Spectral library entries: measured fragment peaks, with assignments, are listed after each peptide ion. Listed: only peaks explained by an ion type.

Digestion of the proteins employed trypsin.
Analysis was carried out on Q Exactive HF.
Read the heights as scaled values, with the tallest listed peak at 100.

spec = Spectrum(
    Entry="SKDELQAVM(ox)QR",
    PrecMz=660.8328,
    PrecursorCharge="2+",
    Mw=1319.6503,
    ms2=[
    (175.118,14.3,"y(1)"),
    (199.107,11.7,"b(2)-NH3"),
    (216.135,65.2,"b(2)"),
    (331.161,22.8,"b(3)"),
    (450.217,18.0,"y(3)"),
    (460.204,16.7,"b(4)"),
    (549.279,20.0,"y(4)"),
    (556.322,57.0,"y(5)-CH4SO"),
    (617.318,25.2,"y(10)(2+)"),
    (620.321,63.0,"y(5)"),
    (684.377,69.0,"y(6)-CH4SO"),
    (748.370,88.0,"y(6)"),
    (797.465,52.9,"y(7)-CH4SO"),
    (926.505,47.9,"y(8)-CH4SO"),
    (1105.534,100.0,"y(9)")
]
)
Estimated probability: 99%

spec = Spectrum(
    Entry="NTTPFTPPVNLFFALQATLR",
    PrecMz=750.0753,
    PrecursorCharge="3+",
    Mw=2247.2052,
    ms2=[
    (175.117,13.8,"y(1)"),
    (216.097,34.1,"b(2)"),
    (288.200,16.0,"y(2)"),
    (408.225,27.1,"internal-LFF"),
    (460.286,25.1,"y(4)"),
    (521.309,26.0,"internal-PPVNL"),
    (588.344,32.1,"y(5)"),
    (701.429,35.8,"y(6)"),
    (772.470,65.8,"y(7)"),
    (793.954,33.4,"y(14)(2+)"),
    (919.532,100.0,"y(8)"),
    (1066.604,33.5,"y(9)")
]
)
Estimated probability: 99%